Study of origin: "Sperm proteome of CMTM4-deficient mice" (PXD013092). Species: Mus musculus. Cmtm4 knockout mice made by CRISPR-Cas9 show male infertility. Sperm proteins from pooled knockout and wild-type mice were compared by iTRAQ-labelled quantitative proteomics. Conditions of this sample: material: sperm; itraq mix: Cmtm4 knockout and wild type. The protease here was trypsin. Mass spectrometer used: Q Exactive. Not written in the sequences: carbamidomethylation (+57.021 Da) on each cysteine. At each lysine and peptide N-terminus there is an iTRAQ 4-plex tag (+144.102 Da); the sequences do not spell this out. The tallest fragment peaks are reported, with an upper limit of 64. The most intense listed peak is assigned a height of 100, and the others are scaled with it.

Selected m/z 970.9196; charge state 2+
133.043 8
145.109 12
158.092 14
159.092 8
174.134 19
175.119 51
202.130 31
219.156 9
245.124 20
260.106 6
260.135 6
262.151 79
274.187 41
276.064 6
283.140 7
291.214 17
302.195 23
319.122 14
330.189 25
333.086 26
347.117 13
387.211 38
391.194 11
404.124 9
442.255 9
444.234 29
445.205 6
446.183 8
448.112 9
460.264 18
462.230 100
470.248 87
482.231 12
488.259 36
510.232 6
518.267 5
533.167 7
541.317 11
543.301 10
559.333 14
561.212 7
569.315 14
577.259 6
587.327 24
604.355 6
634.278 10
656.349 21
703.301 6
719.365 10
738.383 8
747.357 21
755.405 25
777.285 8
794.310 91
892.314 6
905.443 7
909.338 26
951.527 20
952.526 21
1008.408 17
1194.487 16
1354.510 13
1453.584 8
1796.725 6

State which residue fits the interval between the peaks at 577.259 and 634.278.
Gap 57.019: glycine (G), residue mass 57.021.

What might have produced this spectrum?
{"GQGTVCWVDCGDAESR": 0.99}

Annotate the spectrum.
133.043 C(cam) immonium | 145.109 intact tag | 158.092 y_1-NH3 | 159.092 W immonium | 174.134 a_1 | 175.119 y_1 | 202.130 b_1 | 245.124 y_2-NH3 | 260.106 VC internal | 262.151 y_2 | 276.064 DC internal | 302.195 a_2 | 319.122 CW-CO internal | 330.189 b_2 | 333.086 DCG internal | 347.117 CW internal | 387.211 b_3 | 391.194 y_3 | 404.124 CGDA internal | 445.205 y_4-NH3 | 446.183 VCW internal | 448.112 DCGD internal | 460.264 a_4 | 462.230 y_4 | 470.248 b_4-H2O | 488.259 b_4 | 559.333 a_5 | 561.212 CWVD internal | 569.315 b_5-H2O | 577.259 y_5 | 587.327 b_5 | 634.278 y_6 | 719.365 a_6 | 747.357 b_6 | 777.285 y_7-NH3 | 794.310 y_7 | 892.314 y_8-NH3 | 909.338 y_8 | 1008.408 y_9 | 1194.487 y_10 | 1354.510 y_11 | 1453.584 y_12

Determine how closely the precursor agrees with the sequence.
The calculated value is m/z 970.9210, and the resulting error is -1.4 ppm.

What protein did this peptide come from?
Protein disulfide-isomerase A5 (Pdia5, Q921X9), residues 74 to 89.

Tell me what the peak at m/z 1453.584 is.
The peak at m/z 1453.584 comes from y_12, that is, the last 12 residues (VCWVDCGDAESR), charge 1+.

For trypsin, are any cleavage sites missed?
It has none.